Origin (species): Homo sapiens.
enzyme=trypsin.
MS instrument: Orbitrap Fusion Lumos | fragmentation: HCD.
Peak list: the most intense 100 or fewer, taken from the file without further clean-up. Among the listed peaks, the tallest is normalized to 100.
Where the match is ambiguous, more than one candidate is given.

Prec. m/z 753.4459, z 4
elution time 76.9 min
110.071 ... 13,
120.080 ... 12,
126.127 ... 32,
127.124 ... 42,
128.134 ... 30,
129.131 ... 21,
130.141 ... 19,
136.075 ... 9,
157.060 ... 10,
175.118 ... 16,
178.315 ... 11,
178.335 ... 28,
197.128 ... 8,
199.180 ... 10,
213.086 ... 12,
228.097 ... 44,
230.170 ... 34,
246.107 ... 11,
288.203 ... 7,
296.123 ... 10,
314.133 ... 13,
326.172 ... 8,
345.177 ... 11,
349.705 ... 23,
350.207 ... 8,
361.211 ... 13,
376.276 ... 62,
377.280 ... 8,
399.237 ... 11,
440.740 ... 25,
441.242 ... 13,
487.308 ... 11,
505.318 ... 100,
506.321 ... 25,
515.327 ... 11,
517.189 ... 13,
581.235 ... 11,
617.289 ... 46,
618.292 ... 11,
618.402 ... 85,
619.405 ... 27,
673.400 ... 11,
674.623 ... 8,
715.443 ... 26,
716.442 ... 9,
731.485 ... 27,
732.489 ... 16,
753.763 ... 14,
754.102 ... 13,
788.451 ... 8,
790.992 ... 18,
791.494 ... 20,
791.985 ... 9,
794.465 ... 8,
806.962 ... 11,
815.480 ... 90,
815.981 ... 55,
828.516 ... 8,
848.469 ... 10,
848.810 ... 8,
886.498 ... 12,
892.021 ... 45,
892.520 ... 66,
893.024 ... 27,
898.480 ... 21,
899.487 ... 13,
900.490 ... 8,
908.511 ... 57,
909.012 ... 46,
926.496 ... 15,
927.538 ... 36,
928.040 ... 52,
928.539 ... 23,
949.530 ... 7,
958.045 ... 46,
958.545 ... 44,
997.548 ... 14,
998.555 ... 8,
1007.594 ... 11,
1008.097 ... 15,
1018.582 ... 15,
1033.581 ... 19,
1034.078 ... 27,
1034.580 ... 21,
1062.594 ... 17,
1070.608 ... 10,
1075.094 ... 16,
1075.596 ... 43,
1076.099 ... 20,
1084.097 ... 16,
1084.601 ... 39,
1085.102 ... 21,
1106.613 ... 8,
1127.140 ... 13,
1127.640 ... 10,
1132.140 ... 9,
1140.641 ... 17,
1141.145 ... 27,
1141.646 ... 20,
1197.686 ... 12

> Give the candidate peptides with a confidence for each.
[+42.0106]-GTPQK[+229.1629]DVIIK[+229.1629]SDAPDTLLLEK[+229.1629] (confidence 0.99)

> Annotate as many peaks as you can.
y1 +K[+229.1629] 376.276; y2 +E 505.318; y3 +L 618.402; y4 +L 731.485; b6 898.480; b7 +V 997.548; b10²⁺ +IIK[+229.1629] 790.992; b12²⁺ +SD 892.021; b13²⁺ +A 927.538; b15²⁺ +PD 1033.581; b16²⁺ +T 1084.097; b17²⁺ +L 1140.641; y2-H2O 487.308; b6-H2O²⁺ 440.740; b16-H2O²⁺ 1075.094; b16-NH3²⁺ 1075.596; b17-NH3²⁺ 1132.140; internal-PDT-H2O 296.123; internal-PDT 314.133; intact tag 230.170; tag reporter 126.127; tag reporter 127.124; tag reporter 128.134; tag reporter 129.131; tag reporter 130.141; y1 M+1 377.280; b6-H2O²⁺ M+1 441.242; y2 M+1 506.321; y3 M+1 619.405; y4 M+1 732.489; b10²⁺ M+1 791.494; b12²⁺ M+1 892.520; b12²⁺ M+2 893.024; b6 M+1 899.487; b6 M+2 900.490; b13²⁺ M+1 928.040; b13²⁺ M+2 928.539; b7 M+1 998.555; b15²⁺ M+1 1034.078; b15²⁺ M+2 1034.580; b16-NH3²⁺ M+1 1076.099; b16²⁺ M+1 1084.601; b16²⁺ M+2 1085.102; b17²⁺ M+1 1141.145; b17²⁺ M+2 1141.646